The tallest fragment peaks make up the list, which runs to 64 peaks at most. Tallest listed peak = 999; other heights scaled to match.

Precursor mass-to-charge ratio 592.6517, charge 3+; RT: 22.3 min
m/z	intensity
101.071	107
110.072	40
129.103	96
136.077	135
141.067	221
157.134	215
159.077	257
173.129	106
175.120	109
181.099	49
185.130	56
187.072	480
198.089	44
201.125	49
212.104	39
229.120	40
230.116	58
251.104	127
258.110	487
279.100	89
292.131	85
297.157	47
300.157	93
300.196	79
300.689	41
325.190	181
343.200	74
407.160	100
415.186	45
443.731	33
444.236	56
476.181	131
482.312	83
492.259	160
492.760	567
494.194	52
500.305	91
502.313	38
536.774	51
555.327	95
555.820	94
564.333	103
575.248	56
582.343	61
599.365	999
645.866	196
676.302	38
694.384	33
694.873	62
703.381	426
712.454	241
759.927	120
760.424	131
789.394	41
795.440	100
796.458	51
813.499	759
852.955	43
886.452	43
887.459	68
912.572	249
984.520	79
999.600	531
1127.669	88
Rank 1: ADAIDYQSVTLPAQKR
Match confidence: 99%
Elemental formula: C77H126N22O26; Calculated monoisotopic mass: 1774.9214 Da; Error: +6.7 ppm; Share of listed intensity explained: 75%; Protein: Electron transfer flavoprotein subunit beta (C3Y92_01765, A0A4P6HH11); Position in protein: 228-243
Annotation: 101.071 = immonium Q, 136.077 = immonium Y, 157.134 = internal AI-CO, 159.077 = a2, 173.129 = internal VT-CO, 175.120 = y1, 185.130 = internal AI, 187.072 = b2, 201.125 = internal VT, 229.120 = internal ID, 230.116 = a3, 251.104 = internal DY-CO, 258.110 = b3, 279.100 = internal DY, 292.131 = internal YQ, 297.157 = internal PAQ, 300.157 = internal DAI, 407.160 = internal DYQ, 415.186 = internal DAID, 494.194 = internal DYQS, 500.305 = y9++, 502.313 = y4, 555.327 = y10-H2O++, 555.820 = y10-NH3++, 564.333 = y10++, 582.343 = y5-NH3, 599.365 = y5, 645.866 = y11++, 694.873 = y12-NH3++, 703.381 = y12++, 712.454 = y6, 759.927 = y13++, 760.424 = y13++ isotope, 795.440 = y14++, 813.499 = y7, 852.955 = y15++, 912.572 = y8, 999.600 = y9, 1127.669 = y10

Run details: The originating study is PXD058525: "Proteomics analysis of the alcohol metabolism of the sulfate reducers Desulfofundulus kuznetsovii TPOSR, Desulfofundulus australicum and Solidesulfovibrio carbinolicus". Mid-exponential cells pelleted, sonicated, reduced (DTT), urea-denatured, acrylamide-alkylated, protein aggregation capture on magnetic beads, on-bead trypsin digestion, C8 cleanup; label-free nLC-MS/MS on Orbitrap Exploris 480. The sample: material: cells; genotype: wild type; treatment: electron donor: ethanol; dose: 20 mM; medium: sulfate basal medium with cobalt and vitamin B12; time: mid-exponential phase. The proteins underwent trypsin digestion. Peptides were fragmented with HCD and the spectra were recorded on Orbitrap Exploris 480.